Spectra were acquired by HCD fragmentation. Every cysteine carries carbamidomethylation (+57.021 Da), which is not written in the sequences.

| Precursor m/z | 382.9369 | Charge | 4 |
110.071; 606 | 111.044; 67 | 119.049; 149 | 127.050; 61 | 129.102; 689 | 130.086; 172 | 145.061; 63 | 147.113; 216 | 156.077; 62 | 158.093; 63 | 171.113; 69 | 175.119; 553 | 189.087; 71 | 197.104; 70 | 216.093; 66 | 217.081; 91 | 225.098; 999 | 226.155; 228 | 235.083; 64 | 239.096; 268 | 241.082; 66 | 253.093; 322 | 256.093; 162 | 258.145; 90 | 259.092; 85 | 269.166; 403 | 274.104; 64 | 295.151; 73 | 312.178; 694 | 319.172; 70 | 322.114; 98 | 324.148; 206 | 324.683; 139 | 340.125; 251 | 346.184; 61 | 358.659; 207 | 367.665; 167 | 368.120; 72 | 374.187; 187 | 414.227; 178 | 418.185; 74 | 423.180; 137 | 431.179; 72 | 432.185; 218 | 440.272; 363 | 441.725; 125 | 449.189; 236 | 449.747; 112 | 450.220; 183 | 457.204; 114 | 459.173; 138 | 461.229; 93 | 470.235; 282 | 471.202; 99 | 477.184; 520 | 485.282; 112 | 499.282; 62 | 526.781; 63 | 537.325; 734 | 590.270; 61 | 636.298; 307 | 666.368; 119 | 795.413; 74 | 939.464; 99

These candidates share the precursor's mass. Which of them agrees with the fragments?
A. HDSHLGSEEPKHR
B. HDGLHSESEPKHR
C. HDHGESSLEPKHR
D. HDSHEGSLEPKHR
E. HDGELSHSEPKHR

The answer is A. Number of matched b and y ions: 20 for A, 11 for B, 9 for C, 13 for D and 9 for E.

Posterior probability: 99%
Fragment annotation:
y1 +R: 175.119
y2 +H: 312.178
y3 +K: 440.272
y4 +P: 537.325
y4++: 269.166
y5 +E: 666.368
y6 +E: 795.413
y7++ +S: 441.725
y8 +G: 939.464
y8++: 470.235
y9++ +L: 526.781
b2 +HD: 253.093
b2++: 127.050
b3 +S: 340.125
b4 +H: 477.184
b4++: 239.096
b5 +L: 590.270
b6++ +G: 324.148
b7++ +S: 367.665
b8++ +E: 432.185
y1-NH3: 158.093
y2-NH3: 295.151
y5-H2O++: 324.683
y8-H2O++: 461.229
b2-H2O: 235.083
b3-H2O: 322.114
b4-H2O: 459.173
b7-H2O++: 358.659
b8-H2O++: 423.180
a2: 225.098
a4: 449.189
int. GS: 145.061
int. LG: 171.113
int. SE-CO: 189.087
int. SE: 217.081
int. PK: 226.155
int. EE-H2O: 241.082
int. GSE-H2O: 256.093
int. LGS: 258.145
int. EE: 259.092
int. GSE: 274.104
immonium H: 110.071